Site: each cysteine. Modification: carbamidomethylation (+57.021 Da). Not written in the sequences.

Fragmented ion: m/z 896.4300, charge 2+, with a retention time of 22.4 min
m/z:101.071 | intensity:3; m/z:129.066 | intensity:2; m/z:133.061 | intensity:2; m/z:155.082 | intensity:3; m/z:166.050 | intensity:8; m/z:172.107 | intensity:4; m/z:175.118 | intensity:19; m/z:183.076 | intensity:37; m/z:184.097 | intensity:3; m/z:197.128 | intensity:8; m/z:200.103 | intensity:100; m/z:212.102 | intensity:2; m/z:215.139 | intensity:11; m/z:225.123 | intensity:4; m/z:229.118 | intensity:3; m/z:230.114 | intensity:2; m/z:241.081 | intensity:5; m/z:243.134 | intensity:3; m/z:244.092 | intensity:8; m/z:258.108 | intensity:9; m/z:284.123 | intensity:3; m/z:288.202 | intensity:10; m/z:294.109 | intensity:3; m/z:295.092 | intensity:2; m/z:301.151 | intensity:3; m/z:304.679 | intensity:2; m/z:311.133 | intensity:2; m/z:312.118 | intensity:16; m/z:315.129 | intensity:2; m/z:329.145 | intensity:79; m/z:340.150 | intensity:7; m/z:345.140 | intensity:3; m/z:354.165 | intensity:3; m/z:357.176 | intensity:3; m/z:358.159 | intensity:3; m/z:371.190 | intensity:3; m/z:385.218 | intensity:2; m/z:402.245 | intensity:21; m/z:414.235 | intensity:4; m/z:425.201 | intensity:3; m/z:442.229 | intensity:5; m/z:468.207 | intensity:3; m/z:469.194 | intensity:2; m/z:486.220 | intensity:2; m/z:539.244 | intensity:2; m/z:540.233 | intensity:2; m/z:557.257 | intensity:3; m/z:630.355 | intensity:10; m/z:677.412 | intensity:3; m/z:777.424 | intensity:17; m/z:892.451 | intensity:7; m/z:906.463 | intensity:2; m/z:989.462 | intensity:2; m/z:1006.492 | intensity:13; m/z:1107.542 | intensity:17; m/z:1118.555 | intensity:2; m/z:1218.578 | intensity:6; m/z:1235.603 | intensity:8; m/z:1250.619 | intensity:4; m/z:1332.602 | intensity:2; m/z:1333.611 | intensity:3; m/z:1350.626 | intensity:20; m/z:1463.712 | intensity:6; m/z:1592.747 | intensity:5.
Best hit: AQEIDQTNDFK[+100.0160]NLR (99%)
Modified residues: succinylation on K11
Monoisotopic mass: 1790.8435 Da
Share of listed intensity explained: 89%
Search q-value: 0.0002
Protein match: Isovaleryl-CoA dehydrogenase, mitochondrial (Ivd, Q9JHI5)
Protein positions: 66-79
Order not shown by the fragments: A1-Q2
Fragment ions:
200.103 b_2
329.145 b_3
183.076 b_2-NH3
402.245 y_3
1350.626 y_10
175.118 y_1
777.424 y_5
1107.542 y_8
312.118 b_3-NH3
1006.492 y_7
215.139 int. EI-CO
288.202 y_2
630.355 y_4
258.108 int. QE
1235.603 y_9
244.092 int. DQ
340.150 int. EID-H2O
892.451 y_6
1463.712 y_11
1218.578 y_9-NH3
442.229 b_4
1592.747 y_12
172.107 a_2
225.123 int. EI-H2O
414.235 a_4
101.071 Imm-Q
371.190 int. QEI
357.176 int. IDQ
229.118 int. ID
243.134 int. EI
358.159 int. EID
557.257 b_5
425.201 b_4-NH3
1333.611 y_10-NH3
301.151 a_3
345.140 int. DQT
311.133 b_3-H2O
230.114 int. QT
385.218 y_3-NH3
212.102 int. QT-H2O
540.233 b_5-NH3
486.220 int. QEID
989.462 y_7-NH3
539.244 b_5-H2O

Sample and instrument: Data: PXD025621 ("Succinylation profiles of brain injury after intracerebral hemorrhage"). Sample: Mus musculus. Brain tissue lysed in urea buffer with nicotinamide and trichostatin A, trypsin-digested, succinyllysine peptides enriched with antibody beads, C18 ZipTip desalting; EASY-nLC 1200 reverse-phase gradient, Q Exactive HF(-X) data-dependent HCD, label-free quantification. Sample conditions: strain: C57BL/6; material: brain tissue; treatment: sham (saline injection); time: 3 days after surgery; extract: succinyllysine-enriched peptides. The protease used was trypsin. Peptides were fragmented with HCD and the spectra were recorded on Q Exactive HF.